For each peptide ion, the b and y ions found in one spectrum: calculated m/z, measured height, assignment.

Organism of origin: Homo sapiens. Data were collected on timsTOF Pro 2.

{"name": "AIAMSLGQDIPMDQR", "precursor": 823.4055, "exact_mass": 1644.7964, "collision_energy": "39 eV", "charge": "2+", "msms": [[256.166, 14, "b3"], [303.178, 100, "y2"], [418.204, 81, "y3"], [474.238, 77, "b5"], [549.245, 59, "y4"], [587.322, 81, "b6"], [644.344, 78, "b7"], [646.298, 54, "y5"], [759.382, 69, "y6"], [772.402, 59, "b8"], [874.409, 81, "y7"], [887.429, 61, "b9"], [1000.513, 60, "b10"], [1002.467, 74, "y8"], [1059.489, 18, "y9"], [1172.573, 34, "y10"], [1259.605, 6, "y11"], [1390.645, 48, "y12"], [1461.682, 32, "y13"]]}

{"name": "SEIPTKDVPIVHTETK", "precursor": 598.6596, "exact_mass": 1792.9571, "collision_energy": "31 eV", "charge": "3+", "msms": [[569.809, 55, "y10^2+"], [615.310, 43, "y5"], [714.378, 83, "y6"], [732.906, 100, "y13^2+"], [771.388, 54, "b7"], [789.448, 65, "y14^2+"], [870.457, 31, "b8"], [924.515, 61, "y8"], [1023.583, 31, "y9"], [1266.705, 36, "y11"]]}

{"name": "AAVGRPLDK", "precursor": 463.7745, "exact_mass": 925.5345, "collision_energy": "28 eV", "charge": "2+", "msms": [[242.150, 36, "b3"], [262.140, 31, "y2"], [455.272, 59, "b5"], [472.277, 40, "y4"], [552.325, 14, "b6"], [628.378, 15, "y5"], [665.409, 32, "b7"], [685.399, 100, "y6"], [780.436, 45, "b8"], [784.468, 75, "y7"], [855.505, 27, "y8"]]}

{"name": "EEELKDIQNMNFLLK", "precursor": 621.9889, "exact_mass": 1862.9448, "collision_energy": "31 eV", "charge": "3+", "msms": [[260.197, 12, "y2"], [373.281, 73, "y3"], [504.271, 100, "y8^2+"], [520.349, 37, "y4"], [634.392, 74, "y5"], [682.374, 54, "y11^2+"], [738.916, 57, "y12^2+"], [744.341, 52, "b6"], [765.433, 49, "y6"], [803.437, 25, "y13^2+"], [857.425, 63, "b7"], [867.958, 42, "y14^2+"], [879.476, 50, "y7"], [1007.534, 23, "y8"], [1099.527, 29, "b9"], [1235.645, 22, "y10"]]}

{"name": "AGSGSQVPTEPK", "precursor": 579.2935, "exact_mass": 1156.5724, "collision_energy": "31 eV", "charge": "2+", "msms": [[244.166, 36, "y2"], [360.151, 43, "b5"], [488.210, 5, "b6"], [571.309, 100, "y5"], [587.278, 21, "b7"], [670.377, 77, "y6"], [798.436, 39, "y7"], [885.468, 46, "y8"], [914.421, 34, "b10"], [942.489, 39, "y9"], [1029.521, 45, "y10"]]}

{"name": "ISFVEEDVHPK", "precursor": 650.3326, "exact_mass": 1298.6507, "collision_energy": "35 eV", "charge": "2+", "msms": [[201.123, 44, "b2"], [348.192, 57, "b3"], [381.224, 69, "y3"], [480.293, 47, "y4"], [724.362, 100, "y6"], [853.405, 44, "y7"], [919.441, 37, "b8"], [952.473, 33, "y8"], [1099.542, 31, "y9"], [1186.574, 39, "y10"]]}

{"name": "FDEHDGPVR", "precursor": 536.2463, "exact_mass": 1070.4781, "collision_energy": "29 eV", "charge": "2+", "msms": [[428.262, 44, "y4"], [529.204, 100, "b4"], [543.289, 67, "y5"], [644.231, 33, "b5"], [680.347, 34, "y6"], [924.417, 54, "y8"]]}

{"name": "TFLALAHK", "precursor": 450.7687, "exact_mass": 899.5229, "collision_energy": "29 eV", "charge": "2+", "msms": [[249.123, 80, "b2"], [284.172, 69, "y2"], [355.209, 49, "y3"], [468.293, 46, "y4"], [539.330, 72, "y5"], [652.414, 100, "y6"], [799.482, 46, "y7"]]}

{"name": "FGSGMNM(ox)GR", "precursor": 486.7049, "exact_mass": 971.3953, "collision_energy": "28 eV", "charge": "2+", "msms": [[480.191, 38, "b5"], [493.219, 55, "y4"], [624.259, 84, "y5"], [681.281, 100, "y6"], [768.313, 62, "y7"], [825.334, 38, "y8"]]}

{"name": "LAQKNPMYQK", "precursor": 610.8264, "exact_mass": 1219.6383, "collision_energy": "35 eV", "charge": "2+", "msms": [[275.171, 97, "y2"], [555.325, 81, "b5"], [666.328, 86, "y5"], [780.371, 57, "y6"], [783.418, 100, "b7"], [908.466, 68, "y7"], [946.482, 26, "b8"]]}